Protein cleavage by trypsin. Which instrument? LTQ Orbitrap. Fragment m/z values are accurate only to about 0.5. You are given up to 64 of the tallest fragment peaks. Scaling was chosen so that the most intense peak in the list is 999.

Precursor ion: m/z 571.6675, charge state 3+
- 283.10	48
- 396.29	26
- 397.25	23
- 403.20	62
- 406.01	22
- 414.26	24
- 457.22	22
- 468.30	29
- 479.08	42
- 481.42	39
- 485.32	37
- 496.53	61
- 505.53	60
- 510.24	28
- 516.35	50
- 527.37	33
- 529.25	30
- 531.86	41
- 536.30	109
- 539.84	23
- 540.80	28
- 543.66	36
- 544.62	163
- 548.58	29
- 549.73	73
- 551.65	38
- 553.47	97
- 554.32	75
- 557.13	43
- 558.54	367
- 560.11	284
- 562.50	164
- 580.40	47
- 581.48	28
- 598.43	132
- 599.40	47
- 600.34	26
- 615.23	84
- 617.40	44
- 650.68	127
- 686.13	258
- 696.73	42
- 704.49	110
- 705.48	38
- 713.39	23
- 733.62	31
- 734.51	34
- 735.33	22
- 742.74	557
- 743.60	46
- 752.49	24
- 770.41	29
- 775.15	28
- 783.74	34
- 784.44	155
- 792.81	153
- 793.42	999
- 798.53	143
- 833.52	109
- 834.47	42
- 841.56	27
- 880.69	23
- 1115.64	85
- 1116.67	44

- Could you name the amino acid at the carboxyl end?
  Lysine (K).

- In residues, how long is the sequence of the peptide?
  Residues: 17.

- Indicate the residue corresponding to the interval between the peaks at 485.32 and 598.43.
  The gap comes to 113.11. The residue that fits is leucine or isoleucine (L/I), residue mass 113.08.

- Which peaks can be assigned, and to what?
  396.29 (b4-H2O) | 403.20 (y4) | 414.26 (b4) | 468.30 (b5-NH3) | 481.42 (y9++) | 485.32 (b5) | 505.53 (b10++) | 516.35 (y5) | 558.54 (y11++) | 580.40 (b6-H2O) | 598.43 (b6) | 615.23 (y12++) | 617.40 (y6) | 650.68 (y13++) | 686.13 (y14++) | 704.49 (y7) | 705.48 (y7 M+1) | 734.51 (b8-H2O) | 742.74 (y15++) | 752.49 (b8) | 793.42 (y16++) | 833.52 (y8) | 834.47 (y8 M+1) | 880.69 (b9) | 1115.64 (y11) | 1116.67 (y11 M+1)

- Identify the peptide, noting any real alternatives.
  1. KTIAALPGKESTLGQAK 99%